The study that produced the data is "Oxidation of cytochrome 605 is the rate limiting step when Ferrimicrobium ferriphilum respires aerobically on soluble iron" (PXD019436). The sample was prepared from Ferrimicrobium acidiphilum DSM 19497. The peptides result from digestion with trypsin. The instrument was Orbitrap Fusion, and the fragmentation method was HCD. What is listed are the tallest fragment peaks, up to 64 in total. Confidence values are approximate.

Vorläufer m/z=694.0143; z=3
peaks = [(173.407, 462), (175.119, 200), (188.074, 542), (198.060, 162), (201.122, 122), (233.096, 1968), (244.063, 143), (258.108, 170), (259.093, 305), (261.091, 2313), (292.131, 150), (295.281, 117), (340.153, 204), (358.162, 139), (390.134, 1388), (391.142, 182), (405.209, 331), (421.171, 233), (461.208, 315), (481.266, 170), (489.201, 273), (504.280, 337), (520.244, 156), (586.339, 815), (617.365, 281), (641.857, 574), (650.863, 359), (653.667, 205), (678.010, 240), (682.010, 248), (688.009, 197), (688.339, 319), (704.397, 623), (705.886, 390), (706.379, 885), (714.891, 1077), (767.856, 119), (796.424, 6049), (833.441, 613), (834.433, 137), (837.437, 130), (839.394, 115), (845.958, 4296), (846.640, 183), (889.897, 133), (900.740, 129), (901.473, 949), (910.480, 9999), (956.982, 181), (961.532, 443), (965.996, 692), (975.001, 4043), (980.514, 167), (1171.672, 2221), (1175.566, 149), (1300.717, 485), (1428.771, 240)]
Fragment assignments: 175.119: y1 | 201.122: internal-SL | 233.096: a2 | 244.063: b2-NH3 | 258.108: internal-QE | 259.093: internal-Q(deam)E | 261.091: b2 | 292.131: internal-YQ | 340.153: internal-Q(deam)EV-H2O | 358.162: internal-Q(deam)EV | 390.134: b3 | 405.209: y3 | 421.171: internal-YQE | 461.208: a4 | 481.266: y8(2+) | 489.201: b4 | 504.280: y4 | 520.244: internal-EVYQ | 586.339: y10(2+) | 617.365: y5 | 641.857: y11-H2O(2+) | 650.863: y11(2+) | 688.009: parent-H2O(3+) | 688.339: parent-NH3(3+) | 704.397: y6 | 705.886: y12-H2O(2+) | 706.379: y12-NH3(2+) | 714.891: y12(2+) | 796.424: y13(2+) | 833.441: y7 | 837.437: y14-NH3(2+) | 845.958: y14(2+) | 901.473: y15-H2O(2+) | 910.480: y15(2+) | 961.532: y8 | 965.996: y16-H2O(2+) | 975.001: y16(2+) | 1171.672: y10 | 1300.717: y11 | 1428.771: y12
Candidate: MQ(deam)EVYQEPIKESLVTER
Confidence: confident
PTMs: deamidation on Q2
Formula: C90H146N22O32S
Precursor error: +0.8 ppm
Backbone bonds with an ion: 14 of 16
From protein: Putative oxidoreductase (FEAC_05060, A0A0D8FWX2)
Residues the ladder does not order: P8-I9, T15-E16